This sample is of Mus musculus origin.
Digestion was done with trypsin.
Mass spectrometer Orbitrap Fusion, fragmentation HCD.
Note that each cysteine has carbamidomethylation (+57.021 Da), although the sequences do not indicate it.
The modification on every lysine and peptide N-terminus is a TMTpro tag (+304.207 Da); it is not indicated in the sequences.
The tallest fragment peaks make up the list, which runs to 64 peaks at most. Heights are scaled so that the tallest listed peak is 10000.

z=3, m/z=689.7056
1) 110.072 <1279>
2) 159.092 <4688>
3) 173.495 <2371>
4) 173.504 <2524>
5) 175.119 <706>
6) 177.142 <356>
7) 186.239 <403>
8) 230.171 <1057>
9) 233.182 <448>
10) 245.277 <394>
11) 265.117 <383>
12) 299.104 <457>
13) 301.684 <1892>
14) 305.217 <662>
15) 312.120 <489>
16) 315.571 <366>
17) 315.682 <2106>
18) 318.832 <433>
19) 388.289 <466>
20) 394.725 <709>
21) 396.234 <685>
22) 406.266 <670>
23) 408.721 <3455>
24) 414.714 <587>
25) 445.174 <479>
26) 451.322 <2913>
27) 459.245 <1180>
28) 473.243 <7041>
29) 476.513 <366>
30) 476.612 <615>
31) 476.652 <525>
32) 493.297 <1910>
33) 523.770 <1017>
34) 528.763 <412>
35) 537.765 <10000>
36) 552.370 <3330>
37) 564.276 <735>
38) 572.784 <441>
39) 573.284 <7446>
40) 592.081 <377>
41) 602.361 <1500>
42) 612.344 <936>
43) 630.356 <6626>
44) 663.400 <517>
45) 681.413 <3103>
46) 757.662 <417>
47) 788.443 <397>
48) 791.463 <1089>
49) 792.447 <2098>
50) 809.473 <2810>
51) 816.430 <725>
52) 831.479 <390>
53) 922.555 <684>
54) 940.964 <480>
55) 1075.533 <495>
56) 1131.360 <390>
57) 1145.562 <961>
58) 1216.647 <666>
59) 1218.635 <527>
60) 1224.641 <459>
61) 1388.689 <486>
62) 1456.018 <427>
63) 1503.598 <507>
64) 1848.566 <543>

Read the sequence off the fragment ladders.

The precursor sits at m/z 689.7056 with charge 3+, so the neutral mass is 2066.095 Da.

From the C-terminus, the y series, with water plus one proton (19.018) as its origin:
y1 451.322: +432.304 = K(+304.21)
y2 552.370: +101.048 = T
y3 681.413: +129.043 = E
y4 809.473: +128.060 = Q
y5 922.555: +113.082 = L/I
Beyond the last y ion, up to the whole peptide (MH+): 1144.55 = an unassigned stretch

b ladder as read from the N-terminus, with a proton (1.007) as the base:
b1 406.266: +405.259 = T with the terminal +304.21
b2 493.297: +87.031 = S
b3 630.356: +137.059 = H
b4 816.430: +186.074 = W
b ion 1145.562: +329.132 = an unassigned stretch

What the steps support is TSHW[329.132]LQETK; they leave the rest open. Each L may be isoleucine.

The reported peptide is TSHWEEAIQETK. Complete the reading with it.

- EEA: calculated 329.122, observed 329.132
Whole peptide: calculated 2066.093 Da, measured 2066.095.

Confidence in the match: very high
Interpreted peaks:
110.072  immonium H
159.092  immonium W
305.217  intact tag
315.682  b3++
396.234  y4-H2O++
406.266  b1+
408.721  b4++
445.174  WEE internal
451.322  y1+
473.243  b5++
493.297  b2+
528.763  b6-H2O++
537.765  b6++
552.370  y2+
564.276  b7-H2O++
573.284  b7++
602.361  a3+
612.344  b3-H2O+
630.356  b3+
663.400  y3-H2O+
681.413  y3+
788.443  a4+
791.463  y4-H2O+
792.447  y4-NH3+
809.473  y4+
816.430  b4+
922.555  y5+
1145.562  b7+